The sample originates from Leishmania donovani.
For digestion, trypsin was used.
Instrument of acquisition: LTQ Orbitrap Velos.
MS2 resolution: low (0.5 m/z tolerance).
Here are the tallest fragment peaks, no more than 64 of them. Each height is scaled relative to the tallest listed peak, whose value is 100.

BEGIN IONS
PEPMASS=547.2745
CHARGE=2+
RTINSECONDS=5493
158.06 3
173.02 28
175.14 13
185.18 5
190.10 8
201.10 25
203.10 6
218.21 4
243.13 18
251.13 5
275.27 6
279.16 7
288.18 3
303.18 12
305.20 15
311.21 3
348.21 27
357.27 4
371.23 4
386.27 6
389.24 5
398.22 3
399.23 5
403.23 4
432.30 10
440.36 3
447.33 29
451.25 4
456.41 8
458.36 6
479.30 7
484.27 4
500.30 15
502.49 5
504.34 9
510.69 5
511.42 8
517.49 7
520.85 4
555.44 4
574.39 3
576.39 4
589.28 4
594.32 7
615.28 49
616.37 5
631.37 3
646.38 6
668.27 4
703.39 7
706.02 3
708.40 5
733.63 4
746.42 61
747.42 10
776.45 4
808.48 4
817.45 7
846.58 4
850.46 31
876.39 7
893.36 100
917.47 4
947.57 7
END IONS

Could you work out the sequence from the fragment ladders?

The precursor has m/z 547.2745 and charge 2+, which gives a neutral mass of 1092.534 Da.

Starting from water plus a proton (19.018), the y series reads from the C-terminus:
y2 218.21: +199.19 = a gap (could be A + K/Q, in either order)
y4 386.27: +168.06 = a gap (could be A + P, in either order)
y5 500.30: +114.03 = N
y6 615.28: +114.98 = D
y7 746.42: +131.14 = M
y8 893.36: +146.94 = F
Remainder from the last y ion to MH+: 200.18 = a gap (could be A + E, or L/I + S, or T + V, in either order)

b ions in order from the N-terminus, measured from a proton (1.007):
b2 201.10: +200.09 = a gap (could be A + E, or L/I + S, or T + V, in either order)
b3 348.21: +147.11 = F
b4 479.30: +131.09 = M
b5 594.32: +115.02 = D
b6 708.40: +114.08 = N
b? 947.57: +239.17 = an unread stretch
From the last b ion to the whole peptide (MH+, less water): 127.96 = K/Q

Across the two ladders, b 947.57 to the complement of y 218.21: 71.23 = A

That gives <200.09>FMDN<168.06>A(K/Q); these steps do not settle the rest.

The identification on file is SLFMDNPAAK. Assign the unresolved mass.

The gap of 200.09 is SL, calculated 200.116.
The gap of 168.06 is PA, calculated 168.090.
Total: 1092.527 Da calculated, 1092.534 Da from the precursor.

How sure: 99%
Assignments: a2 173.02, b2 201.10, y2 218.21, b3 348.21, y4 386.27, y8^2 447.33, a4 451.25, b4 479.30, y5 500.30, b5 594.32, y6 615.28, y6+i 616.37, b6 708.40, y7 746.42, y7+i 747.42, y8 893.36, b9 947.57